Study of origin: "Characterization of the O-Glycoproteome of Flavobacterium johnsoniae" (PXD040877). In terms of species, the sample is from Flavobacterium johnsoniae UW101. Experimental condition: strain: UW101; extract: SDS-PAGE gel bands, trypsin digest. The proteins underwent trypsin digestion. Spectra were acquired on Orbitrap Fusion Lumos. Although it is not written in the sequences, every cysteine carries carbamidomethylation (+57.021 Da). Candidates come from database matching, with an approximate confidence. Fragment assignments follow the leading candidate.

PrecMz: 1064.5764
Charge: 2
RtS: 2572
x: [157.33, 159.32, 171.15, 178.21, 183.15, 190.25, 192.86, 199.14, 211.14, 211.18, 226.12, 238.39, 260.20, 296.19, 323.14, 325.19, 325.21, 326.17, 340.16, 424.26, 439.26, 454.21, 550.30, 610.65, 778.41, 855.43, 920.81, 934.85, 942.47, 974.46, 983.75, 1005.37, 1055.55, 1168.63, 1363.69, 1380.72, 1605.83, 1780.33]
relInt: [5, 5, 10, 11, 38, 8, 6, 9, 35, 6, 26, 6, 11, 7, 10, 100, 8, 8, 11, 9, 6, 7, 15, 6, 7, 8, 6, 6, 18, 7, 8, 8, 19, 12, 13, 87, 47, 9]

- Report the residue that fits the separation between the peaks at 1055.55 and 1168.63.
  Observed difference: 113.08. Matching residue: leucine or isoleucine (L/I). Residue mass: 113.08.

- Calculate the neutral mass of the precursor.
  2127.138 Da, found by subtracting 1.00728 from the m/z and multiplying the difference by 2.

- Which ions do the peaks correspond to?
    171.15 a2
  199.14 b2
  260.20 y2
  296.19 b3
  325.19 internal PIN
  326.17 internal PDI
  340.16 internal NPQ
  424.26 internal VPIN
  550.30 internal PINPQ
  855.43 y7
  942.47 y8
  1055.55 y9
  1168.63 y10
  1363.69 y12-NH3
  1380.72 y12
  1605.83 y14

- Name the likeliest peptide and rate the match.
  VVPINPQPDILSGNNYFIK (prob. 99%)

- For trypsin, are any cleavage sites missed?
  Missed sites: 0.